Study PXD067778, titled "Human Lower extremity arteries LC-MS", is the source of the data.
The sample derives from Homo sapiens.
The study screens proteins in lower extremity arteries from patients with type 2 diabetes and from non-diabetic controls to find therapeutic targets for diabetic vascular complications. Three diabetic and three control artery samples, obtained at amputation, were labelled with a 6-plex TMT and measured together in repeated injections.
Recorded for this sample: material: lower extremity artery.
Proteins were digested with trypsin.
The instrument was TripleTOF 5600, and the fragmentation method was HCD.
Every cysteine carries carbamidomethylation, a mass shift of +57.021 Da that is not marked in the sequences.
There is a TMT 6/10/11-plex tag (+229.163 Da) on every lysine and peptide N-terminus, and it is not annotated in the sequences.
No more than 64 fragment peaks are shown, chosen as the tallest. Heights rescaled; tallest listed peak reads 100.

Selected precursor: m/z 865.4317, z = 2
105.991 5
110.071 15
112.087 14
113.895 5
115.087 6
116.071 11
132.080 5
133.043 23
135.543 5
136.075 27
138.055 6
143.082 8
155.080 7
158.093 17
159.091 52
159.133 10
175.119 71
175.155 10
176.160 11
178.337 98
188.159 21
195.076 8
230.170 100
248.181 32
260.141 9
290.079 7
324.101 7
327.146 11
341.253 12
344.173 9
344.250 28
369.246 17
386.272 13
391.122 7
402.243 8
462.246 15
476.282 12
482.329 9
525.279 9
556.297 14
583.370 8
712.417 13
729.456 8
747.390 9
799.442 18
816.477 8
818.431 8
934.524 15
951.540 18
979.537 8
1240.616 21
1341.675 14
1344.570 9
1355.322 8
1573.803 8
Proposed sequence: RLTESYCETWR (0.99)
Chemical formula: C72[13C]4H117N20[15N]O23S
Matched intensity: 48%
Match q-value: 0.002
Protein match: Collagen alpha-1(XVIII) chain (COL18A1, P39060)
Position in protein: 1700-1710
Taxon: Homo sapiens
Peak identities:
y1 175.119
y3 462.246
y10 1344.570
b1 386.272
b4 729.456
b5 816.477
b6 979.537
y1-NH3 158.093
y2-NH3 344.173
b2-NH3 482.329
b3-NH3 583.370
b4-NH3 712.417
b5-NH3 799.442
a6 951.540
R-NH3 immonium 112.087
C(cam) immonium 133.043
Y immonium 136.075
W immonium 159.091
cleaved tag 230.170